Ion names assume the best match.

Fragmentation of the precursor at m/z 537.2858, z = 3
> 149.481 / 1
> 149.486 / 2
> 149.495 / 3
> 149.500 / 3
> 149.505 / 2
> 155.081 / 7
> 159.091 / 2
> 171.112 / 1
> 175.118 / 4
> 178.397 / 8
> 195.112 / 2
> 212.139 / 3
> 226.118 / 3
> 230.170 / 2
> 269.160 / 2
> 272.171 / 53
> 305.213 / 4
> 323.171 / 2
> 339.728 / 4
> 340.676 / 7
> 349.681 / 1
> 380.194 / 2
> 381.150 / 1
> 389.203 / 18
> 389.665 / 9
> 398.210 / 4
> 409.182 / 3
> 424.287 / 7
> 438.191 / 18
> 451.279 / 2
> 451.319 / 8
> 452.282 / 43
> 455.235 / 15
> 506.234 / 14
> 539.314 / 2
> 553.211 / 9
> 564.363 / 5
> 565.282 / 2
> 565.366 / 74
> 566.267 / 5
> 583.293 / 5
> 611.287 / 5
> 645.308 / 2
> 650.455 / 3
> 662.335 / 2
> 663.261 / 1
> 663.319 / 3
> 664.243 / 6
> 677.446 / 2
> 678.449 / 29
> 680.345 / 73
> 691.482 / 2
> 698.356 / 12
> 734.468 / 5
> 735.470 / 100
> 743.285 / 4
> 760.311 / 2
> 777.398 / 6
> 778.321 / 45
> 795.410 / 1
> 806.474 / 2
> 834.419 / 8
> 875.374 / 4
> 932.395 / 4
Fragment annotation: internal-GP (155.081) | internal-LG (171.112) | y_1 (175.118) | internal-PP (195.112) | internal-PQ (226.118) | y_2 (272.171) | intact tag (305.213) | internal-PPQ (323.171) | y_7-98(2+) (340.676) | internal-GPPQ (380.194) | y_7-17(2+) (381.150) | y_8-98(2+) (389.203) | y_7(2+) (389.665) | y_4-98 (398.210) | a_1 (424.287) | y_8(2+) (438.191) | b_1 (452.282) | y_5-98 (455.235) | y_5 (553.211) | b_2 (565.366) | y_6-98 (583.293) | a_3 (650.455) | y_6-18 (663.261) | y_6-17 (664.243) | b_3 (678.449) | y_7-98 (680.345) | b_4 (735.470) | y_7-18 (760.311) | y_8-98 (777.398) | y_7 (778.321) | y_9-98 (834.419) | y_8 (875.374) | y_9 (932.395)
Candidate sequences:
* [TMTpro]-FLLGPPQGGS[Phospho]PR (prob. 0.99)
Calculated mass: 1608.8350 Da
Mass error: +0.4 ppm
Matched intensity: 83%
Backbone bonds with an ion: 8 of 11
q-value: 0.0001
Protein match: Structure-specific endonuclease subunit SLX4 (SLX4, Q8IY92)
Protein positions: 1035-1046
Observed mass: 1608.836 Da

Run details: Taxonomy: Homo sapiens. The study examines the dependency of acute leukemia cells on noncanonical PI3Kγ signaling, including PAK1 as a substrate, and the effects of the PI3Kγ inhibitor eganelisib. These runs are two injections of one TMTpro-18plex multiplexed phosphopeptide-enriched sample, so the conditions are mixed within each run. Sample conditions: extract: phosphopeptide enrichment (Fe-NTA). The sample was digested using trypsin. The fragmentation method was HCD, and the measurements were made on Orbitrap Fusion Lumos.